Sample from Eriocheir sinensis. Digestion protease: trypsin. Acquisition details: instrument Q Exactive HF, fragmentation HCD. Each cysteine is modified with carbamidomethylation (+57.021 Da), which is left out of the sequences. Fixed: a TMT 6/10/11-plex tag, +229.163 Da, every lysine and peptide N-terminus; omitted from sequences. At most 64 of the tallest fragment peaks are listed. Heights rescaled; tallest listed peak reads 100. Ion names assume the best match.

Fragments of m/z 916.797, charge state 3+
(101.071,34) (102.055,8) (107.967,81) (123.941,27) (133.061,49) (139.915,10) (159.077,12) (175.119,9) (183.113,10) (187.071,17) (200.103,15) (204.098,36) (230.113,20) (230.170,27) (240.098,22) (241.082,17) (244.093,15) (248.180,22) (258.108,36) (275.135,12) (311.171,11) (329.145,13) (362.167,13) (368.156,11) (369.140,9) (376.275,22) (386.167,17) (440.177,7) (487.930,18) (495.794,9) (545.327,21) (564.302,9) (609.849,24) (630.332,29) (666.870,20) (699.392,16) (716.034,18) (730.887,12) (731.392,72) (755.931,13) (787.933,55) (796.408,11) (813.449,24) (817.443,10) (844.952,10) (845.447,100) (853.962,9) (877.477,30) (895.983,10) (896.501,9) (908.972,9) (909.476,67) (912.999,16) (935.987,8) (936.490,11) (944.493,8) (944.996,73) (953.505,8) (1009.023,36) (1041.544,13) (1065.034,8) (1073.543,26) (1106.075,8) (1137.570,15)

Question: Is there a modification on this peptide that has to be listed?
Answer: Yes. Mods: oxidation on M2.

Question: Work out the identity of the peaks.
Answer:
133.061	y1 +N
204.098	y2 +A
275.135	y3 +A
362.167	y4 +S
495.794	b4^2+
545.327	b5^2+ +V
609.849	b6^2+ +E
666.870	b7^2+ +N
731.392	b8^2+ +E
787.933	b9^2+ +L
845.447	b10^2+ +D
909.476	b11^2+ +Q
944.996	b12^2+ +A
1009.023	b13^2+ +Q
1073.543	b14^2+ +E
1137.570	b15^2+ +Q
187.071	y2-NH3
258.108	y3-NH3
935.987	b12-H2O^2+
936.490	b12-NH3^2+
1065.034	b14-NH3^2+
159.077	internal SA
200.103	internal QA
230.113	internal SAA
244.093	internal EN
329.145	internal AQE
368.156	internal QEQ-H2O
386.167	internal QEQ
101.071	imm(Q)
102.055	imm(E)
230.170	whole tag

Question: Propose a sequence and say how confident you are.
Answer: KM(ox)QQVENELDQAQEQLSAAN
ID confidence: firm
Alternative assignments: none close

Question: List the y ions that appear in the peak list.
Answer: y1, y2, y3 and y4.